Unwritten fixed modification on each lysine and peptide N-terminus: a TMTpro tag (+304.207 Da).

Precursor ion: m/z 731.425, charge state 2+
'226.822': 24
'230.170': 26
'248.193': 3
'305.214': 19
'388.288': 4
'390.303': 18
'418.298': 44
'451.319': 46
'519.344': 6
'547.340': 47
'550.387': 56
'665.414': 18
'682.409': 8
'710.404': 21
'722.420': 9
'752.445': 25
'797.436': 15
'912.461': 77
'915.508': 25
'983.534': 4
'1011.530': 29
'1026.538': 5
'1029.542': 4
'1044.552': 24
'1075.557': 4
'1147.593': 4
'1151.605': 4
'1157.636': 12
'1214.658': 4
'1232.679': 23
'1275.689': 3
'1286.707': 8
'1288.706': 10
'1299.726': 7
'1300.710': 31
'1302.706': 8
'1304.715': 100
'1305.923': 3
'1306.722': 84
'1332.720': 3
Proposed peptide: LEYSDVK, probability 0.99
Modifications: only the fixed ones
Formula: C54[13C]14H110N10[15N]4O20
Share of listed intensity explained: 57%
Bond coverage: 6 of 6
Precursor neutral mass: 1460.835 Da
Fragment annotation:
| m/z | ion |
|---|---|
| 305.214 | intact tag |
| 390.303 | a(1) |
| 418.298 | b(1) |
| 451.319 | y(1) |
| 519.344 | a(2) |
| 547.340 | b(2) |
| 550.387 | y(2) |
| 665.414 | y(3) |
| 682.409 | a(3) |
| 710.404 | b(3) |
| 722.420 | parent-18(2+) |
| 752.445 | y(4) |
| 797.436 | b(4) |
| 912.461 | b(5) |
| 915.508 | y(5) |
| 983.534 | a(6) |
| 1011.530 | b(6) |
| 1026.538 | y(6)-18 |
| 1044.552 | y(6) |

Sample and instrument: Protein cleavage by trypsin. The mass spectrometer was Orbitrap Fusion Lumos.